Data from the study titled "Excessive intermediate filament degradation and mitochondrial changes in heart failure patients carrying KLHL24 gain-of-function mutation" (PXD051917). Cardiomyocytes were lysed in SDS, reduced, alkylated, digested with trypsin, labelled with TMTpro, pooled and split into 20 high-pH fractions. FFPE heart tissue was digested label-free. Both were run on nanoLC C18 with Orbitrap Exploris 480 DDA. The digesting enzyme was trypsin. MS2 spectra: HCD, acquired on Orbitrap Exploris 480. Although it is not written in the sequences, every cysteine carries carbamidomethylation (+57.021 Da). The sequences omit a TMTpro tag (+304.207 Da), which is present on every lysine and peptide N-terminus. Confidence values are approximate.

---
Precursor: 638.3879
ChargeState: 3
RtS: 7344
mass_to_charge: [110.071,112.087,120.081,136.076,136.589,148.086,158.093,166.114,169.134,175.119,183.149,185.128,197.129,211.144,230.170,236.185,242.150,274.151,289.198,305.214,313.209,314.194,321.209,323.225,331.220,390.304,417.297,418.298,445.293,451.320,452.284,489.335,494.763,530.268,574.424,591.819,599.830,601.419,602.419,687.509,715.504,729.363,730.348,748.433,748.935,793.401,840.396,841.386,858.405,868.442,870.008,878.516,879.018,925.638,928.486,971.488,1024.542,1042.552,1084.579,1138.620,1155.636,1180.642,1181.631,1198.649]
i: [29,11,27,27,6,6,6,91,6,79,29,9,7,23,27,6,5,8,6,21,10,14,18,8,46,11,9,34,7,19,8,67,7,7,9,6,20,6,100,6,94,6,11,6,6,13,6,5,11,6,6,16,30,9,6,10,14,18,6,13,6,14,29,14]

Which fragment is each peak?
112.087 R-NH3 immonium, 158.093 y1-NH3+, 166.114 y2++, 175.119 y1+, 183.149 internal LP-CO, 185.128 internal AL, 211.144 internal LP, 242.150 internal LQ, 274.151 y4++, 305.214 intact tag, 313.209 y2-H2O+, 314.194 y2-NH3+, 331.220 y2+, 390.304 a1+, 418.298 b1+, 452.284 internal PLLQ, 489.335 b2+, 494.763 y8++, 530.268 y4-NH3+, 574.424 a3+, 599.830 y10++, 602.419 b3+, 687.509 a4+, 715.504 b4+, 729.363 y6-H2O+, 730.348 y6-NH3+, 748.433 y13++, 748.935 y13++ isotope, 858.405 y7-NH3+, 925.638 b6+, 971.488 y8-NH3+, 1084.579 y9-NH3+, 1180.642 y10-H2O+, 1181.631 y10-NH3+, 1198.649 y10+

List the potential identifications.
IALLPLLQAETDRR, probability 0.99

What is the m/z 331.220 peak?
The ion y2+ gives the peak at m/z 331.220; it corresponds to the last 2 residues (RR), charge 1+.

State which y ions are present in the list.
y1, y2, y4, y8, y10 and y13.

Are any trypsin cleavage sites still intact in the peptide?
1 (after R13).

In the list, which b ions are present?
b1, b2, b3, b4 and b6.